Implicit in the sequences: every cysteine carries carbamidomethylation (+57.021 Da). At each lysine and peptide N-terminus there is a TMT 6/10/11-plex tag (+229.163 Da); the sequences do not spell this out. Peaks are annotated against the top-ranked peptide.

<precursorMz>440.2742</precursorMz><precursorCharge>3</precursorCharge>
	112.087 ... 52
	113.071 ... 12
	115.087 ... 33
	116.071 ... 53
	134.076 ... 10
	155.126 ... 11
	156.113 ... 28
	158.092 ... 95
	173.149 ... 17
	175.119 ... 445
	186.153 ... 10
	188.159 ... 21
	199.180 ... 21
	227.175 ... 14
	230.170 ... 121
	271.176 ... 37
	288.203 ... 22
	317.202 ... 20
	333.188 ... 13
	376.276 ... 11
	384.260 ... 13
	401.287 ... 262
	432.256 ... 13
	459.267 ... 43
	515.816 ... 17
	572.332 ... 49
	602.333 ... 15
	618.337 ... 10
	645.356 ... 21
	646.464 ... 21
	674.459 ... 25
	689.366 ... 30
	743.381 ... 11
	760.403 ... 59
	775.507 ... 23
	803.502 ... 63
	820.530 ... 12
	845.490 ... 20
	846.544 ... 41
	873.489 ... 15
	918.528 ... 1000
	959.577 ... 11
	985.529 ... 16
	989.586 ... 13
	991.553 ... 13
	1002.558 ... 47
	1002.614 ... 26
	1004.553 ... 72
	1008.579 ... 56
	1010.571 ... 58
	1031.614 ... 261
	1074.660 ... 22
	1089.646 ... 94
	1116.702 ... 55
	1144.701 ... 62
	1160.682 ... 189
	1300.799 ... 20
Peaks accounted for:
* 112.09 = imm(R-NH3)
* 158.09 = y1-NH3
* 175.12 = y1
* 199.18 = int(LL-CO)
* 227.18 = int(LL)
* 230.17 = whole tag
* 271.18 = y2-NH3
* 288.20 = y2
* 317.20 = b1
* 384.26 = y3-NH3
* 401.29 = y3
* 602.33 = int(KED)
* 645.36 = y5
* 646.46 = a2
* 674.46 = b2
* 775.51 = a3
* 803.50 = b3
* 918.53 = b4
* 1002.61 = y6
* 1031.61 = b5
* 1116.70 = a6
* 1144.70 = b6
Assignment: SKEDLLR (confidence 99%)
Mods: only the fixed ones | Formula: C52[13C]8H105N13[15N]2O17 | Monoisotopic mass: 1317.8022 Da | Precursor mass error: -1.1 ppm | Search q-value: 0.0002 | Protein match: ATP-dependent DNA helicase RecG (recG, P64324) | Residues: 208-214

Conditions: Organism of origin: Staphylococcus aureus. Peptides were generated by digestion with trypsin. Acquired on Q Exactive.